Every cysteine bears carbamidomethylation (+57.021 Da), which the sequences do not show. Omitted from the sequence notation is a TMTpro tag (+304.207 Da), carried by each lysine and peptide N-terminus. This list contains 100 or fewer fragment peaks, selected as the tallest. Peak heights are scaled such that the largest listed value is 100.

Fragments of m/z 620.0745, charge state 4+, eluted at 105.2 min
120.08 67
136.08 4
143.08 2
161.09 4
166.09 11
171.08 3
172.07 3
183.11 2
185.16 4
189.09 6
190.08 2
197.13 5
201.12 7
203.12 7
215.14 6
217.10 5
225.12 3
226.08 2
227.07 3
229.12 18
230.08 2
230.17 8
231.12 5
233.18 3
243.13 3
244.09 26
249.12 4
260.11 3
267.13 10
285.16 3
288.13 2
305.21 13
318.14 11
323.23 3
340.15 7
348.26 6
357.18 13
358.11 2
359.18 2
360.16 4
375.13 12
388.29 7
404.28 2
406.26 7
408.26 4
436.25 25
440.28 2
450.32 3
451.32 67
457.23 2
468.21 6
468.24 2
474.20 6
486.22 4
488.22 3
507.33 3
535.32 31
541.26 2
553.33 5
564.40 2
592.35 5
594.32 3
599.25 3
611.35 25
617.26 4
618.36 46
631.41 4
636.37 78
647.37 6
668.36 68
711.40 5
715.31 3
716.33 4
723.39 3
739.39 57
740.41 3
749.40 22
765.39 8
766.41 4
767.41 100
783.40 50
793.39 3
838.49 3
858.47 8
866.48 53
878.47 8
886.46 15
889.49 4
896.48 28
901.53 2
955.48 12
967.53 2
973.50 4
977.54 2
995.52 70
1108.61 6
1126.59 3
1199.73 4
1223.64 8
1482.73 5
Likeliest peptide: MVTMVEIDQMVIDGCK (0.99)
Modifications: only the fixed ones; Formula: C93[13C]14H183N21[15N]4O32S4; Precursor mass error: -0.2 ppm; Matched intensity: 64%; Backbone bonds with an ion: 14 of 15; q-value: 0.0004; Order taken from the database: D13-G14
What each peak is: 767.41 is b4, 636.37 is b3, 995.52 is b6, 451.32 is y1, 866.48 is b5, 783.40 is y4, 618.36 is b3-H2O, 535.32 is b2, 896.48 is y5, 244.09 is internal DQ, 436.25 is b1, 611.35 is y2, 749.40 is b4-H2O, 229.12 is internal VE, 305.21 is tag ion, 357.18 is internal IDQ, 375.13 is internal DQM, 878.47 is y5-H2O, 765.39 is y4-H2O, 1223.64 is b8, 201.12 is internal VT, 203.12 is internal MV-CO, 1108.61 is b7, 215.14 is internal EI-CO, 474.20 is internal DQMV, 231.12 is internal MV, 1482.73 is b10, 360.16 is internal MVE, 408.26 is a1, 486.22 is internal EIDQ, 225.12 is internal EI-H2O, 260.11 is internal QM, 507.33 is a2, 594.32 is y2-NH3, 1126.59 is y7, 838.49 is a5, 243.13 is internal EI, 488.22 is internal IDQM, 183.11 is internal VT-H2O, 967.53 is a6, 359.18 is internal QMV, 977.54 is y6-H2O, 457.23 is internal VEID

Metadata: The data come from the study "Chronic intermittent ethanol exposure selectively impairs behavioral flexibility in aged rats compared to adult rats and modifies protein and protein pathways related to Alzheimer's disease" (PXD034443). Taxonomy: Rattus norvegicus. Sample details: material: hippocampus; time: young adult (8 weeks old at start); tmt mix: ethanol gavage and water gavage rats; fraction: 4. Enzymatic digestion was performed using trypsin. Mass spectrometer used: Q Exactive HF.